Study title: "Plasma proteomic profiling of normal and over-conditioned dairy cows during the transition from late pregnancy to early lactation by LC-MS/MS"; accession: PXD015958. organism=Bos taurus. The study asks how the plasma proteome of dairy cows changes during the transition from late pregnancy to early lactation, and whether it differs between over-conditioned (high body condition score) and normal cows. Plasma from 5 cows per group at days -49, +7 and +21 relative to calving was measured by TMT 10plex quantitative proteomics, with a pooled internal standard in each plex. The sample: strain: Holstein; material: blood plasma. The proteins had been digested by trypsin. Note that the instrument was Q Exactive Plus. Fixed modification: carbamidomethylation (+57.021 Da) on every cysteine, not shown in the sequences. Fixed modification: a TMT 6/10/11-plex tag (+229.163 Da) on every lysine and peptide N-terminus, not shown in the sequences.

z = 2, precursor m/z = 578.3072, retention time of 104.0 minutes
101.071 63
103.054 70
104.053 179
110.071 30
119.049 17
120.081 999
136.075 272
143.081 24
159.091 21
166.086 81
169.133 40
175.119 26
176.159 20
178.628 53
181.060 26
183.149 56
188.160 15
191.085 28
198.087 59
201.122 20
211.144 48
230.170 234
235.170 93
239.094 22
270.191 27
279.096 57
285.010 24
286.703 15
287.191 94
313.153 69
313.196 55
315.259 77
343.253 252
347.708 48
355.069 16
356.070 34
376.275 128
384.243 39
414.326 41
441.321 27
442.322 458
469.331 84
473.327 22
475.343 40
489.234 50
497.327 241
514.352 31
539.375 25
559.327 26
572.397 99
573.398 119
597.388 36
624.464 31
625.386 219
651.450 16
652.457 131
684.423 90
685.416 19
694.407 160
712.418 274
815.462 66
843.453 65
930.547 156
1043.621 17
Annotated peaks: 120.081: imm(F), 712.418: b5, 497.327: b3, 230.170: tag ion, 625.386: b4, 104.053: imm(M), 694.407: b5-H2O, 287.191: b1, 684.423: a5, 469.331: a3, 166.086: y1, 313.153: y2, 815.462: a6, 843.453: b6, 101.071: imm(Q), 183.149: internal-PI-CO, 211.144: internal-PI, 384.243: b2, 597.388: a4
Best candidate: GPIQSMFF
Reliability: 99%
Chemical formula: C52[13C]4H83N10[15N]O13S | Theoretical neutral mass: 1154.5997 Da | Backbone bonds with an ion: 7 of 7 | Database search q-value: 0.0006 | Cleavage: one end was not made by the enzyme | Residues the ladder does not order: none